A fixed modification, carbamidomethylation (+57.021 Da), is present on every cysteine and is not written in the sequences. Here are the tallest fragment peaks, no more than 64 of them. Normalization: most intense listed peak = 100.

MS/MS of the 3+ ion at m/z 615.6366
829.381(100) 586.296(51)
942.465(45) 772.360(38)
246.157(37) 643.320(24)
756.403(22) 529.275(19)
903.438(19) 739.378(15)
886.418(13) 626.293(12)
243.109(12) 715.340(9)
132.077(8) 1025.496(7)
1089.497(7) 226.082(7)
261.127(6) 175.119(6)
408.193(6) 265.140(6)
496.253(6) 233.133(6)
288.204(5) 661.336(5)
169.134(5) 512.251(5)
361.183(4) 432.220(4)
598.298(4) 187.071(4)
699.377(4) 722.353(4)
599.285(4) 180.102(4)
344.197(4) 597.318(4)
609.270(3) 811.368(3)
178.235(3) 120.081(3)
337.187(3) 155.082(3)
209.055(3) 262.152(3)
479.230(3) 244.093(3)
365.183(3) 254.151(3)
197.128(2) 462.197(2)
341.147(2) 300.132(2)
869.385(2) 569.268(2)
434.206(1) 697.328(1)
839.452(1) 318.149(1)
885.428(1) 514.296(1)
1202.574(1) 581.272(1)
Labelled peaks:
y1 +R	175.119
y2 +A	246.157
y3 +D	361.183
y4 +A	432.220
y5 +P	529.275
y5++	265.140
y6 +G	586.296
y7 +E	715.340
y8 +G	772.360
y9 +G	829.381
y10 +I	942.465
y11 +M[+15.9949]	1089.497
y12 +L	1202.574
b2 +NQ	243.109
b3 +G	300.132
b5 +PV	496.253
b6 +F	643.320
b7 +L	756.403
b8 +M[+15.9949]	903.438
y5-NH3	512.251
y6-NH3	569.268
y7-H2O	697.328
y9-H2O	811.368
y11-CH4SO	1025.496
b2-NH3	226.082
b5-NH3	479.230
b6-NH3	626.293
b7-NH3	739.378
b8-H2O	885.428
b8-NH3	886.418
int(GP)	155.082
int(PV-CO)	169.134
int(GE)	187.071
int(PV)	197.128
int(LM[+15.9949]-CO)	233.133
int(GGE)	244.093
int(GPV)	254.151
int(LM[+15.9949])	261.127
int(M[+15.9949]IG)	318.149
int(GEGP)	341.147
int(PVF)	344.197
int(FLM[+15.9949])	408.193
immonium F	120.081
Match: NQGPVFLM[+15.9949]IGGEGPADAR - near certain
Monoisotopic mass: 1843.8887 Da; Mass error: -0.4 ppm; Share of listed intensity explained: 89%; Cleavages seen: 15 of 17; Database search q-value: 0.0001; Measured neutral mass: 1843.888 Da; Order not shown by the fragments: N1-Q2, P4-V5

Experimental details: Organisms in this study: Spodoptera frugiperda and Trichoplusia ni. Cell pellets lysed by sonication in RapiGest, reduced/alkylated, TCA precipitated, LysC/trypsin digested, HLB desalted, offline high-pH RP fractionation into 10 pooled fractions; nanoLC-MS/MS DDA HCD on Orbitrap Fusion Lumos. Sample details: strain: High Five; material: cells; extract: tryptic peptides, high pH reversed-phase prefractionated; method: MaxQuant Andromeda peak list, HCD FTMS. Digestion protease: trypsin. Multiply charged fragments may be listed at their singly charged m/z, since the data were charge-deconvoluted.